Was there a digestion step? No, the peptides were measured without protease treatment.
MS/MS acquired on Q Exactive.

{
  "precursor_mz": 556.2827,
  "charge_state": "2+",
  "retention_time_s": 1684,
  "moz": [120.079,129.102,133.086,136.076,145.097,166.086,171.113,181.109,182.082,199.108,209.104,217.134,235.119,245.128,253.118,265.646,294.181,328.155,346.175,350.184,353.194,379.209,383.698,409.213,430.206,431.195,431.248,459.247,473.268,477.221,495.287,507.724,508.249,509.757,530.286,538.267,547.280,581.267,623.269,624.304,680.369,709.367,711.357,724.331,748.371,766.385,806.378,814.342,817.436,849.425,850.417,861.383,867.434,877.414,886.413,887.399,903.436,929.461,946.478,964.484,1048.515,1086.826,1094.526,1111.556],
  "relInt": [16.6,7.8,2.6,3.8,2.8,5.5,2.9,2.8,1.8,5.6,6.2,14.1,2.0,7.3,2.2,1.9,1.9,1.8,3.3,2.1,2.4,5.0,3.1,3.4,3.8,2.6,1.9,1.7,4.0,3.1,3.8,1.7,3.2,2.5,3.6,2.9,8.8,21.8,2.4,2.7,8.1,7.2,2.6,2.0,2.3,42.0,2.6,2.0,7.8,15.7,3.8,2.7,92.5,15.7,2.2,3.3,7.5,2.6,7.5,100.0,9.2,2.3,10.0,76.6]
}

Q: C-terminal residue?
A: Phenylalanine, i.e. F.

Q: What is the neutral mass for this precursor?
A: 1110.551 Da, from (m/z − 1.00728) × 2.

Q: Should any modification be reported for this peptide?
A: None to report.

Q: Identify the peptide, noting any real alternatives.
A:
1. FPTGKSDRGF	secure

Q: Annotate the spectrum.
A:
- 964.48: y9
- 867.43: y8
- 1111.56: precursor
- 766.39: y7
- 581.27: y5
- 120.08: imm F
- 849.43: y8-H2O
- 217.13: a2
- 547.28: precursor-H2O++
- 946.48: b9
- 245.13: b2
- 709.37: y6
- 199.11: int. PT
- 166.09: y1
- 379.21: y3
- 850.42: y8-NH3
- 346.18: b3
- 383.70: y7++
- 171.11: int. PT-CO
- 929.46: b9-NH3
- 748.37: y7-H2O

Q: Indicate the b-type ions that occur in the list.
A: b2, b3 and b9.

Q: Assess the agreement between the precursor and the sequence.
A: Compared with the calculated m/z (556.2802), the error amounts to +4.5 ppm.

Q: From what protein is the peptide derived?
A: Exosome complex component 10 (EXOSC10, Q01780), residues 869 to 878.

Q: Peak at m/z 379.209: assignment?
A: The identity of the m/z 379.209 peak is y3: the last 3 residues (RGF), charge 1+.